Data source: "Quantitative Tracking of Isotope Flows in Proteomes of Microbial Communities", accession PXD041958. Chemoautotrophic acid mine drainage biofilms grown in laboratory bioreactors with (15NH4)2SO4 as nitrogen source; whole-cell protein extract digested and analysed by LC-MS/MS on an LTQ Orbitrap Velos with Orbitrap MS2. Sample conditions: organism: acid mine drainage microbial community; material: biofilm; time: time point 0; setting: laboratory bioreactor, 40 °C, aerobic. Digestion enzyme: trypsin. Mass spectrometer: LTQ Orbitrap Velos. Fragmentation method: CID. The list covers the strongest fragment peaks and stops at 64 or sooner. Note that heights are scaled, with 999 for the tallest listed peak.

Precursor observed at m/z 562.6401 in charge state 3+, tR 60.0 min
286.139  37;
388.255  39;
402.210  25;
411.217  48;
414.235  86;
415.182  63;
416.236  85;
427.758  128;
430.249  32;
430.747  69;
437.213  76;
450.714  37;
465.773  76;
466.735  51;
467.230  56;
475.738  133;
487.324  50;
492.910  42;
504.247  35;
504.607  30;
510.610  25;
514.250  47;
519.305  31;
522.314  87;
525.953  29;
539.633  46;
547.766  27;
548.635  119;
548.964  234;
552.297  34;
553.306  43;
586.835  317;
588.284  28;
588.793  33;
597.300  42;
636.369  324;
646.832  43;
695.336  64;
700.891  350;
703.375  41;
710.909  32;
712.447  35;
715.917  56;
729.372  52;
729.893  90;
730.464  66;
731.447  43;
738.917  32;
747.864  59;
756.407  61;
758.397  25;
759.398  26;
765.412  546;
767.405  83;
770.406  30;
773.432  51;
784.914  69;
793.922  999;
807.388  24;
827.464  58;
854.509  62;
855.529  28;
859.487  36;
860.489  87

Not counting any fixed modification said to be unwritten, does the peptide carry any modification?
Nope.

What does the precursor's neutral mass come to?
M = (m/z − 1.00728) × 3 = 1684.898 Da.

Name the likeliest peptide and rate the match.
VGEEVEIVGIRETQK
How sure: 99%

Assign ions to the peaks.
  416.236 y7²⁺
  465.773 y8²⁺
  522.314 y9²⁺
  586.835 y10²⁺
  636.369 y11²⁺
  700.891 y12²⁺
  765.412 y13²⁺
  510.610 y13³⁺
  793.922 y14²⁺
  286.139 b3
  415.182 b4
  514.250 b5
  770.406 b14²⁺
  756.407 y13-H2O²⁺
  784.914 y14-H2O²⁺